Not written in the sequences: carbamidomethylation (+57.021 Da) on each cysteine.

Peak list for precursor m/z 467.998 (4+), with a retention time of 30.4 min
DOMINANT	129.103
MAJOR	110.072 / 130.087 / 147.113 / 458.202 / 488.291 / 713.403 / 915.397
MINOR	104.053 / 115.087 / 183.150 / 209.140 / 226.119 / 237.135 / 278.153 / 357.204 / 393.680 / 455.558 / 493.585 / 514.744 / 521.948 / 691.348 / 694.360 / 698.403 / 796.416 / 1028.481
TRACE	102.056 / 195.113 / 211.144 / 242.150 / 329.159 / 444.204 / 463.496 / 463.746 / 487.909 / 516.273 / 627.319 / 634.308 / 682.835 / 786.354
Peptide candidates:
- HRFSEEELKPQPIMK (confidence 99%)
Formula: C83H133N23O24S
Monoisotopic mass: 1867.9615 Da
Explained intensity: 78%
Bond coverage: 10 of 14
From protein: D site-binding protein (DBP, Q10586)
Protein positions: 228-242
Observed mass: 1867.963 Da
Residues whose order the peaks leave open: H1-E5
Identified fragments: y1 = 147.113; y2 = 278.153; y4 = 488.291; y6 = 713.403; y6^2 = 357.204; b5^2 = 329.159; b6 = 786.354; b6^2 = 393.680; b7 = 915.397; b7^2 = 458.202; b8 = 1028.481; b8^2 = 514.744; b10^2 = 627.319; b11^2 = 691.348; b12^3 = 493.585; b13^2 = 796.416; y1-H2O = 129.103; y1-NH3 = 130.087; b11-NH3^2 = 682.835; parent-H2O^4 = 463.496; parent-NH3^4 = 463.746; internal PI-CO = 183.150; internal PI = 211.144; internal PQ = 226.119; imm. E = 102.056; imm. M = 104.053; imm. H = 110.072

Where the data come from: The sample material stems from Homo sapiens. Sample details: strain: U2OS; material: cells; method: Q Exactive HF; fraction: F4. Digested with trypsin. Which fragmentation method? HCD.